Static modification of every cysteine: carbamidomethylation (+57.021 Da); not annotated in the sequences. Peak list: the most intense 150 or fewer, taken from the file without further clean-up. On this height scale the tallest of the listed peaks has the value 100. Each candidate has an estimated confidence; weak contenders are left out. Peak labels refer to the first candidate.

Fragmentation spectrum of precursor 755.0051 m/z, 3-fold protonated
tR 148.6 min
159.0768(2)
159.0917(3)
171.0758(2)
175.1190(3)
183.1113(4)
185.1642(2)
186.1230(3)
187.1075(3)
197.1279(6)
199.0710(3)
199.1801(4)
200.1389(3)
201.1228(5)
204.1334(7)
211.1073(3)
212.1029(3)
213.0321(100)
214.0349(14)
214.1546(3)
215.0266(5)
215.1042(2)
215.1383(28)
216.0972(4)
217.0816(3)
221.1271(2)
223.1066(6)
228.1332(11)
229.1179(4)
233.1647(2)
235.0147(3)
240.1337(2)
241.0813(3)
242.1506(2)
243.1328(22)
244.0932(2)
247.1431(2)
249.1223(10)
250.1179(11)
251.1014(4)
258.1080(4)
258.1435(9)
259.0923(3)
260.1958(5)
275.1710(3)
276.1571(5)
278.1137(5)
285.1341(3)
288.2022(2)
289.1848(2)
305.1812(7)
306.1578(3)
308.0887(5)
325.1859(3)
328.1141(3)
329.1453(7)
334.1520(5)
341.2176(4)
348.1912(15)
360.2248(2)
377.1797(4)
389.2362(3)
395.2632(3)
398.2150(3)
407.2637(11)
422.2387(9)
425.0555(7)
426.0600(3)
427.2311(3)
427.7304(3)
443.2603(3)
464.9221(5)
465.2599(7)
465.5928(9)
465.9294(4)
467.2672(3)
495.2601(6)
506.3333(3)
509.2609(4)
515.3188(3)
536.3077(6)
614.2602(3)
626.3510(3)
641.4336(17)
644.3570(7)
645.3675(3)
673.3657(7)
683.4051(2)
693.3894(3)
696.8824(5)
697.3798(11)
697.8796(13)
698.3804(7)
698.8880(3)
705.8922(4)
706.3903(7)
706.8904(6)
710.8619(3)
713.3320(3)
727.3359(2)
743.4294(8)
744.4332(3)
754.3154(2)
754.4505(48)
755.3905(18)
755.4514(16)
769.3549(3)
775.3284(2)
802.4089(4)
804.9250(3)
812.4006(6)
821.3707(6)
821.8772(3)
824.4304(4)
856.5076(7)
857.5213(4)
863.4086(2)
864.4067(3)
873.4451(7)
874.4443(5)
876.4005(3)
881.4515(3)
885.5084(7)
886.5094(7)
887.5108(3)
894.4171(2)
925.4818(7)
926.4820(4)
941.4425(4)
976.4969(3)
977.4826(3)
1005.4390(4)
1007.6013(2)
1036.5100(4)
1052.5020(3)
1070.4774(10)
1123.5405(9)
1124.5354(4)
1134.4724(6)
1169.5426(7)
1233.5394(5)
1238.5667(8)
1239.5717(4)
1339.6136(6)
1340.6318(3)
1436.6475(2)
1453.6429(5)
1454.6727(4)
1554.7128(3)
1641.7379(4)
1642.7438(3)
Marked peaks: {"276.1571": "y2 +EK", "389.2362": "y3 +I", "536.3077": "y4 +F", "673.3657": "y5 +H", "802.4089": "y6 +E", "873.4451": "y7 +A", "1036.5100": "y8 +Y", "1123.5405": "y9 +S", "1238.5667": "y10 +D", "1339.6136": "y11 +T", "727.3359": "y12^2+ +N", "1554.7128": "y13 +T", "1641.7379": "y14 +S", "821.3707": "y14^2+", "243.1328": "b2 +IE", "258.1435": "y2-H2O", "215.1383": "a2", "398.2150": "int(HFI)", "821.8772": "y14^2+ 13C", "874.4443": "y7 13C", "1124.5354": "y9 13C", "1239.5717": "y10 13C", "1642.7438": "y14 13C"}
Call: IEESYSTNTDSYAEHFIEK
Chance of being right: 99%
Modifications: none
Theoretical neutral mass: 2261.9964 Da
Matched intensity: 17%
From protein: Basigin (bsg, A0A0R4ICR8)
Position in protein: 181-199
Organism: Danio rerio
Order taken from the database: I1-E2, E3-Y5, E18-K19
Likely interfering peptide: NYVEEYVYEM(ox)R, 2+, precursor 755.83. Ions: y1 175.1190, b2 278.1137, b3 377.1797, y4 614.2602, y5 713.3320, y7 1005.4390, y8 1134.4724, y9 1233.5394

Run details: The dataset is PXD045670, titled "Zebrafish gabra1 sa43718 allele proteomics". Taxon: Danio rerio. Recorded for this sample: material: whole brain homogenate. Cleavage enzyme: trypsin. MS/MS acquired on Q Exactive.